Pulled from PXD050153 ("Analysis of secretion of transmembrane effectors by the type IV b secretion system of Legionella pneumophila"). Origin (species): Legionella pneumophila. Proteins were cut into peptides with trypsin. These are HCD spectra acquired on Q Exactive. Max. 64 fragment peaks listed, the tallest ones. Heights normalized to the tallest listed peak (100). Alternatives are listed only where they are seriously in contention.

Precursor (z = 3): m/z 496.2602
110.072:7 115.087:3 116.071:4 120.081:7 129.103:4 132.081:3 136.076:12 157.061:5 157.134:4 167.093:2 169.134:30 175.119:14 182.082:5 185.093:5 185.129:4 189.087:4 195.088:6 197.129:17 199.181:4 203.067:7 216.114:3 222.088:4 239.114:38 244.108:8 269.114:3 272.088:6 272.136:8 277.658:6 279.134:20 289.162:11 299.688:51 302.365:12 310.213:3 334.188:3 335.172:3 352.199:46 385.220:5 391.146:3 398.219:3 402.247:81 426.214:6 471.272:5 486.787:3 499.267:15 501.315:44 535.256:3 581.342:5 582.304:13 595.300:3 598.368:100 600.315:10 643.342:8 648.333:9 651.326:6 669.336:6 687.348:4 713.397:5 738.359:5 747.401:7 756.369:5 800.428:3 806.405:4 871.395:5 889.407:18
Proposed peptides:
1) THLFTSSDPVINR - 99%
Theoretical neutral mass: 1485.7576 Da
Intensity explained: 77%
Backbone bonds with an ion: 11 of 12
Measured neutral mass: 1485.759 Da
Order taken from the database: T1-H2
Annotated peaks: [(598.368, "y5"), (402.247, "y3"), (299.688, "y5++"), (352.199, "b3"), (501.315, "y4"), (239.114, "b2"), (169.134, "internal-PV-CO"), (889.407, "b8"), (197.129, "internal-PV"), (499.267, "b4"), (175.119, "y1"), (582.304, "b5-H2O"), (289.162, "y2"), (600.315, "b5"), (272.136, "y2-NH3"), (120.081, "imm(F)"), (203.067, "internal-SD"), (110.072, "imm(H)"), (669.336, "b6-H2O"), (581.342, "y5-NH3"), (385.220, "y3-NH3"), (871.395, "b8-H2O"), (713.397, "y6"), (471.272, "a4"), (756.369, "b7-H2O"), (687.348, "b6"), (189.087, "internal-TS"), (398.219, "internal-HLF"), (800.428, "y7"), (335.172, "b6-H2O++"), (391.146, "internal-TSSD"), (334.188, "b3-H2O"), (310.213, "internal-PVI")]